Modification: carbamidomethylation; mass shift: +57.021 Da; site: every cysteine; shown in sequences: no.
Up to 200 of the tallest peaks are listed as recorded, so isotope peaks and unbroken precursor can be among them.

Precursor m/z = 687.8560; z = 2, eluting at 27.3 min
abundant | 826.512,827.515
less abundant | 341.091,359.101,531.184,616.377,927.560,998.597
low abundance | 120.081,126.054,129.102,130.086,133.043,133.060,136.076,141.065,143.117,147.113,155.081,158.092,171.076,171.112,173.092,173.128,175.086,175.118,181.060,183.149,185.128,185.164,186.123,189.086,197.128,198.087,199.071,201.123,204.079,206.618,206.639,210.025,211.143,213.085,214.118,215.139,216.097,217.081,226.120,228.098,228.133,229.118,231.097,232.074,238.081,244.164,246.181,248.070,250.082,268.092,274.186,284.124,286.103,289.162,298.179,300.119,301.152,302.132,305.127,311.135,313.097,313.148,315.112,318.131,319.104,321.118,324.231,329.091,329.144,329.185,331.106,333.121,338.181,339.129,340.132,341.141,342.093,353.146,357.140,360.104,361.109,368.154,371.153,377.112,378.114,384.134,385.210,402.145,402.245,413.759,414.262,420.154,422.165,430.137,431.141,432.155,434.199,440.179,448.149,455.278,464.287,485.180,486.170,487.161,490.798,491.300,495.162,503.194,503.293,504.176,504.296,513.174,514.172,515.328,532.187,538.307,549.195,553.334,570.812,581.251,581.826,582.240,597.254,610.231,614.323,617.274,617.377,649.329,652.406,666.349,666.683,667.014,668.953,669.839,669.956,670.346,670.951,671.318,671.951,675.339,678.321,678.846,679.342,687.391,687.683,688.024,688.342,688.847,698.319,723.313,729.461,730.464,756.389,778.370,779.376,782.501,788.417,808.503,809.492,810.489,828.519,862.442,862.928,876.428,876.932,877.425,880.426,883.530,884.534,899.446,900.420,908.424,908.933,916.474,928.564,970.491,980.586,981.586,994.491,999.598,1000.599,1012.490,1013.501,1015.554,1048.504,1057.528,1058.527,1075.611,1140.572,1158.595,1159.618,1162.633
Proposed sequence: ESCATPILTQVR, confident, 99%
Calculated monoisotopic mass: 1373.6973 Da
Precursor error: +0.1 ppm
Intensity explained: 64%
Order not fixed by the main ion series: E1-S2
Peak labels:
175.118	y1
274.186	y2
402.245	y3
503.293	y4
616.377	y5
729.461	y6
826.512	y7
413.759	y7^2+
927.560	y8
464.287	y8^2+
998.597	y9
217.081	b2
377.112	b3
448.149	b4
549.195	b5
158.092	y1-NH3
808.503	y7-H2O
809.492	y7-NH3
455.278	y8-H2O^2+
980.586	y9-H2O
490.798	y9-H2O^2+
570.812	y10-H2O^2+
614.323	y11-H2O^2+
199.071	b2-H2O
359.101	b3-H2O
430.137	b4-H2O
531.184	b5-H2O
189.086	a2
420.154	a4
678.846	precursor-H2O^2+
155.081	AT-H2O internal
173.092	AT internal
183.149	PI-CO internal
197.128	LT-H2O internal
204.079	CA-CO internal
211.143	PI internal
215.139	LT internal
228.133	QV internal
232.074	CA internal
248.070	SC internal
315.112	CAT-H2O internal
319.104	SCA internal
333.121	CAT internal
553.334	PILTQ internal
133.043	imm. C(cam)
360.104	b3-H2O isotope
361.109	b3-H2O 2nd isotope
378.114	b3 isotope
414.262	y7^2+ isotope
431.141	b4-H2O isotope
491.300	y9-H2O^2+ isotope
504.296	y4 isotope
532.187	b5-H2O isotope
617.377	y5 isotope
679.342	precursor-H2O^2+ isotope
730.464	y6 isotope
810.489	y7-NH3 isotope
827.515	y7 isotope
828.519	y7 2nd isotope
928.564	y8 isotope
981.586	y9-H2O isotope
999.598	y9 isotope
1000.599	y9 2nd isotope

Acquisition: The sample is from Arabidopsis thaliana. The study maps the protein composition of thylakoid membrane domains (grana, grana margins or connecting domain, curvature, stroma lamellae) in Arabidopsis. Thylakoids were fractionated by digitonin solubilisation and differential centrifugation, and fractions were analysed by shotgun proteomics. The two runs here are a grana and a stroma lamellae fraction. Recorded for this sample: strain: Col-0; genotype: wild type; material: thylakoid grana fraction. Peptides were generated by digestion with trypsin. MS/MS on Q Exactive, fragmentation by HCD.